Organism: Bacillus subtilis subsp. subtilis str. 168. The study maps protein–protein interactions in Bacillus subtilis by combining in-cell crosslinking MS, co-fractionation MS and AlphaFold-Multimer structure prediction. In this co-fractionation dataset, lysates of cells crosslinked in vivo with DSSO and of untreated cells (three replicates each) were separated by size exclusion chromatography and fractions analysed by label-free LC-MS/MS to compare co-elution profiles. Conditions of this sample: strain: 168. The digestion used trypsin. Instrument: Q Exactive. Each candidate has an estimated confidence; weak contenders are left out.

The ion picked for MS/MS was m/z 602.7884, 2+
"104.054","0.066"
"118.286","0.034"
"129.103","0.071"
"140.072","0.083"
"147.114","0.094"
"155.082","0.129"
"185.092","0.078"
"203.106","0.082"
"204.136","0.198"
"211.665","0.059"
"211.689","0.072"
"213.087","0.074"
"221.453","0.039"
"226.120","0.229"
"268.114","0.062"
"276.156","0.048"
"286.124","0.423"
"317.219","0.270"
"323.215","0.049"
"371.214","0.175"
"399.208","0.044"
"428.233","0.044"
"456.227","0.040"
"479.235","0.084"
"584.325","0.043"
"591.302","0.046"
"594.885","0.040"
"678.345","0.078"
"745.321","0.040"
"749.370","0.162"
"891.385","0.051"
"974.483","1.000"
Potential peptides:
1) ETPQASTDVEK | 0.99
PTMs: none
Calculated mass: 1203.5619 Da
Intensity explained: 41%
Backbone bonds with an ion: 5 of 10
Protein match: SPbeta prophage-derived endonuclease YokF (yokF, O32001)
Taxon: Bacillus subtilis
Marked peaks: {"y(1)-H2O": 129.103, "y(1)": 147.114, "a(2)": 203.106, "b(2)-H2O": 213.087, "y(2)": 276.156, "y(9)-NH3^2": 479.235, "y(5)": 591.302, "y(7)": 749.370, "y(9)": 974.483}